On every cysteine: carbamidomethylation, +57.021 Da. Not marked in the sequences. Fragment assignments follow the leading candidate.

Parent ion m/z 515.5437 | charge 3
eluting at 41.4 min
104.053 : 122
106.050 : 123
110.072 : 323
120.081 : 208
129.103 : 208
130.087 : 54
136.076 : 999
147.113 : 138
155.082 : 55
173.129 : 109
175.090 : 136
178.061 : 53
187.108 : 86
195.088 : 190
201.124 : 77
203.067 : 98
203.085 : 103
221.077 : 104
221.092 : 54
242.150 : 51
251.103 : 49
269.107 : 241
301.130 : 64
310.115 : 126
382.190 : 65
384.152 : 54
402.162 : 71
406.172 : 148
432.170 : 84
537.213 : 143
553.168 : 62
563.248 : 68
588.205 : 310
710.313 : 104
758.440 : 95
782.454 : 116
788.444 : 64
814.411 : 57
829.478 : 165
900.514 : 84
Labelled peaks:
* 106.050 = y1
* 406.172 = y3
* 537.213 = y4
* 269.107 = y4^2+
* 195.088 = b2
* 310.115 = b3
* 588.205 = b5
* 251.103 = y2-H2O
* 173.129 = int. SI-CO
* 201.124 = int. SI
* 221.092 = int. YG
* 301.130 = int. HY
* 382.190 = int. IMH
* 432.170 = int. MHY
* 104.053 = imm. M
* 110.072 = imm. H
* 136.076 = imm. Y
Putative IDs:
- GHDYDYGSIMHYS - 99%
Elemental formula: C68H89N17O23S
Calculated monoisotopic mass: 1543.6038 Da
Precursor error: +3.5 ppm
Protein match: Metalloendopeptidase (LOC116297204, A0A6P8I0J0)
Position in protein: 194-206
Precursor neutral mass: 1543.609 Da
Peptide ends: one end was not made by the enzyme
Order not fixed by the main ion series: G1-H2, Y4-D5, Y6-I9, H11-Y12

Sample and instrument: Source species: Actinia fragacea. Digested with trypsin. The measurements used Q Exactive HF as the mass spectrometer and HCD for fragmentation.